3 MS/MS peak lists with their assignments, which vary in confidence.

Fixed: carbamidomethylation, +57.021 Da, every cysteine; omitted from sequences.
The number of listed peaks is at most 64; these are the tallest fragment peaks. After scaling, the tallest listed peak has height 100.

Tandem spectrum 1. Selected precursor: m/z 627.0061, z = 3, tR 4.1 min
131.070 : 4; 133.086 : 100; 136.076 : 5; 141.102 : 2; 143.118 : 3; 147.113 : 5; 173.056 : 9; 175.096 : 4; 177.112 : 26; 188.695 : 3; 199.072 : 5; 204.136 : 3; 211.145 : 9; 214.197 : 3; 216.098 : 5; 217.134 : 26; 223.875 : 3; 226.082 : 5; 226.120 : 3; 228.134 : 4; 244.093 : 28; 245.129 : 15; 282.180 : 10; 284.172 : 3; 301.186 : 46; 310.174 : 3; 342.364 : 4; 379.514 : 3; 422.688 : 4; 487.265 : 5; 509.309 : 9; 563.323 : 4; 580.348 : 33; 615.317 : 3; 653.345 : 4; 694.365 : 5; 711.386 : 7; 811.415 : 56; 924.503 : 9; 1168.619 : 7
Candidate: PLALNAMPFLGTLETYK
Confidence: 0.99
Mods: none
Molecular formula: C88H139N19O24S
Intensity explained: 34%
Observed mass: 1877.996 Da
What each peak is: {"147.113": "y1", "310.174": "y2", "653.345": "y5", "811.415": "y7", "924.503": "y8", "1168.619": "y10", "211.145": "b2", "282.180": "b3", "509.309": "b5", "580.348": "b6", "711.386": "b7", "563.323": "b6-NH3", "694.365": "b7-NH3", "136.076": "immonium Y"}

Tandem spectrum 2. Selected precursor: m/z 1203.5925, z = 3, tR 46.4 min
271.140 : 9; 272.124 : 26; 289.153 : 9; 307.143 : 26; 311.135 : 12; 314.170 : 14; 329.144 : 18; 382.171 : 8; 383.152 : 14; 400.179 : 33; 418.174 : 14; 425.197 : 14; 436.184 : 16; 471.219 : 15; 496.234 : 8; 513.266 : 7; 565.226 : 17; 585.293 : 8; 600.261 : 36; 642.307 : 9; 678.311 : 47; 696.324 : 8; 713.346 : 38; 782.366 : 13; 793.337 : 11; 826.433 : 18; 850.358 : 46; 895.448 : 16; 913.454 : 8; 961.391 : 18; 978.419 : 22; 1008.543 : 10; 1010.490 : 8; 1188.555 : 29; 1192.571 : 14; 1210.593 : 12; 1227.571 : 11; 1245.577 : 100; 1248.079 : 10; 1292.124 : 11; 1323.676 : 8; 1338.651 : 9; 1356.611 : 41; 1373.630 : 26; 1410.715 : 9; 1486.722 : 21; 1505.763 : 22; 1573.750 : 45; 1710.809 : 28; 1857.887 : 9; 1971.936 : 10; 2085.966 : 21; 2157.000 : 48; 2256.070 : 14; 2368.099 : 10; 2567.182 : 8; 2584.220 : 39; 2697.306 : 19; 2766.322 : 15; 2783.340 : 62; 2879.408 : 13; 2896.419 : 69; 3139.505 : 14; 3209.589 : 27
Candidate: AEAQAEILSLAQQVANNFHSIQGPIQGDLEECK
Confidence: 0.75
Observed mass: 3607.756 Da
What each peak is: {"307.143": "y2", "436.184": "y3", "565.226": "y4", "678.311": "y5", "793.337": "y6", "850.358": "y7", "978.419": "y8", "1188.555": "y10", "1245.577": "y11", "1373.630": "y12", "1486.722": "y13", "1573.750": "y14", "1710.809": "y15", "1857.887": "y16", "1971.936": "y17", "2085.966": "y18", "2157.000": "y19", "2256.070": "y20", "1192.571": "y21²⁺", "1292.124": "y23²⁺", "2783.340": "y25", "2896.419": "y26", "3209.589": "y29", "272.124": "b3", "400.179": "b4", "471.219": "b5", "600.261": "b6", "713.346": "b7", "826.433": "b8", "913.454": "b9", "418.174": "y3-H2O", "961.391": "y8-NH3", "1227.571": "y11-H2O", "1356.611": "y12-NH3", "1248.079": "y22-NH3²⁺", "2766.322": "y25-NH3", "2879.408": "y26-NH3", "382.171": "b4-H2O", "383.152": "b4-NH3", "696.324": "b7-NH3", "895.448": "b9-H2O", "1008.543": "b10-H2O", "271.140": "internal-AQA", "311.135": "internal-EAQ-H2O", "314.170": "internal-AEI", "329.144": "internal-EAQ"}

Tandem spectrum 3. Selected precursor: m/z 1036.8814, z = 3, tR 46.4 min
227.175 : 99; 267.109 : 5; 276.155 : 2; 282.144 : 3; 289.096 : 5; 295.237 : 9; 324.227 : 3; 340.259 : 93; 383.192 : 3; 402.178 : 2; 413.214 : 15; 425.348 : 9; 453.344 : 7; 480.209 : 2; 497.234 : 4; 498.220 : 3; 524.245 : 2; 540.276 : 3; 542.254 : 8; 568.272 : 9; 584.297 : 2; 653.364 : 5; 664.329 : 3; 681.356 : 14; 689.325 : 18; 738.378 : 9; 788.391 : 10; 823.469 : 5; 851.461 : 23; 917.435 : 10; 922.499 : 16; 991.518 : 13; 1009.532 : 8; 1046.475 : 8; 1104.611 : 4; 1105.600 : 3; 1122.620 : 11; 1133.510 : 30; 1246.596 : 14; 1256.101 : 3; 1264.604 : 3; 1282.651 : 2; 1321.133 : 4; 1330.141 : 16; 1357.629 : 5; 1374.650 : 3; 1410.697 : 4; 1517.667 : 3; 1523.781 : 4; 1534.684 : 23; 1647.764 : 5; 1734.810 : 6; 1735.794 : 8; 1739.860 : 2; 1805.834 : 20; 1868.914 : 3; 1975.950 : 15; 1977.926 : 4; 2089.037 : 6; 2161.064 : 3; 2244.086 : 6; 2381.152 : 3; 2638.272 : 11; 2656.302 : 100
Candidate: GVAANLEEDSVGVIVFGFGNNIKEGTSVKR via the M+2 peak
Confidence: 0.50
Observed mass: 3107.622 Da (M+2 peak)
What each peak is: {"1104.611": "y21²⁺", "413.214": "b5", "1975.950": "b20", "1282.651": "y24-NH3²⁺"}

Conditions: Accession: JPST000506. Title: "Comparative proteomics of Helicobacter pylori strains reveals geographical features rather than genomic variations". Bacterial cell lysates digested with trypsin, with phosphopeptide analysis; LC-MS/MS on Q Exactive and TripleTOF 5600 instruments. Experimental condition: organism: Helicobacter pylori. Digestion protease: trypsin.